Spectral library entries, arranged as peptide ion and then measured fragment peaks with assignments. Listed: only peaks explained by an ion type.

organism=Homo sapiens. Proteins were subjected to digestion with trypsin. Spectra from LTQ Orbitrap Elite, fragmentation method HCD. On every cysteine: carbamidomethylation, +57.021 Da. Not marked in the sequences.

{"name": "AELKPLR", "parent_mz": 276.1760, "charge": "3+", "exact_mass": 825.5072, "peakList": [[158.092, 4, "y(1)-NH3"], [173.092, 13, "a(2)"], [175.119, 33, "y(1)"], [183.149, 5, "int(PL-CO)"], [193.131, 4, "y(3)(2+)"], [201.087, 4, "b(2)"], [211.144, 4, "int(PL)"], [242.185, 3, "int(LK)"], [248.664, 5, "y(4)-NH3(2+)"], [257.179, 2, "y(4)(2+)"], [271.176, 3, "y(2)-NH3"], [288.202, 10, "y(2)"], [313.721, 1, "y(5)(2+)"], [367.245, 5, "y(3)-H2O"], [368.226, 8, "y(3)-NH3"], [369.235, 9, "y(6)-H2O(2+)"], [385.255, 100, "y(3)"], [513.350, 17, "y(4)"]]}
Match probability: 99%

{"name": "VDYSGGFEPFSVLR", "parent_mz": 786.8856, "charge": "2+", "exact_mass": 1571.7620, "peakList": [[120.081, 17, "immonium F"], [136.076, 98, "immonium Y"], [175.119, 22, "y(1)"], [187.108, 12, "a(2)"], [205.097, 5, "int(GF)"], [215.103, 25, "b(2)"], [223.107, 9, "int(YS-CO)"], [227.103, 11, "int(EP)"], [233.092, 4, "int(YS-H2O)"], [251.102, 21, "int(YS)"], [279.097, 5, "int(DY)"], [288.202, 12, "y(2)"], [332.160, 4, "int(PFS)"], [348.119, 4, "int(DYS-H2O)"], [366.130, 5, "int(DYS)"], [378.166, 7, "b(3)"], [387.271, 5, "y(3)"], [474.305, 8, "y(4)"], [621.374, 5, "y(5)"], [718.424, 100, "y(6)"], [829.465, 5, "y(7)-H2O"], [847.467, 32, "y(7)"], [994.539, 19, "y(8)"], [1051.558, 28, "y(9)"], [1108.578, 58, "y(10)"], [1177.592, 5, "y(11)-H2O"], [1195.610, 50, "y(11)"], [1358.674, 10, "y(12)"]]}
Match probability: 99%

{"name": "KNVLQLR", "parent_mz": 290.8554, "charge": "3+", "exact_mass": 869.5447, "peakList": [[158.092, 37, "y(1)-NH3"], [175.119, 78, "y(1)"], [186.123, 7, "int(NV-CO)"], [214.118, 8, "int(NV)"], [225.136, 6, "b(2)-H2O"], [226.118, 26, "b(2)-NH3"], [243.145, 22, "b(2)"], [271.176, 12, "y(2)-NH3"], [288.202, 70, "y(2)"], [314.218, 12, "a(3)"], [324.202, 38, "b(3)-H2O"], [325.184, 33, "b(3)-NH3"], [327.199, 2, "int(NVL)"], [342.213, 85, "b(3)"], [398.250, 10, "y(3)-H2O"], [399.234, 100, "y(3)-NH3"], [416.260, 79, "y(3)"], [427.302, 7, "a(4)"], [438.272, 6, "b(4)-NH3"], [455.298, 10, "b(4)"], [512.319, 4, "y(4)-NH3"], [529.347, 6, "y(4)"]]}
Match probability: 99%

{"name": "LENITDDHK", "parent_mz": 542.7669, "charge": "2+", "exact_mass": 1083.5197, "peakList": [[129.102, 83, "y(1)-H2O"], [130.086, 18, "y(1)-NH3"], [147.113, 24, "y(1)"], [200.139, 33, "int(NI-CO)"], [215.139, 100, "a(2)"], [226.082, 13, "int(EN-H2O)"], [228.134, 15, "int(NI)"], [243.133, 60, "b(2)"], [244.093, 11, "int(EN)"], [253.092, 12, "int(DH)"], [266.161, 25, "y(2)-H2O"], [284.171, 65, "y(2)"], [357.176, 28, "b(3)"], [381.191, 5, "y(3)-H2O"], [399.199, 20, "y(3)"], [469.168, 11, "int(TDDH)"], [496.214, 5, "y(4)-H2O"], [514.225, 17, "y(4)"], [597.263, 14, "y(5)-H2O"], [615.273, 67, "y(5)"], [728.358, 23, "y(6)"], [824.390, 17, "y(7)-H2O"], [825.374, 15, "y(7)-NH3"], [842.397, 49, "y(7)"], [953.439, 6, "y(8)-H2O"], [971.443, 22, "y(8)"]]}
Match probability: 99%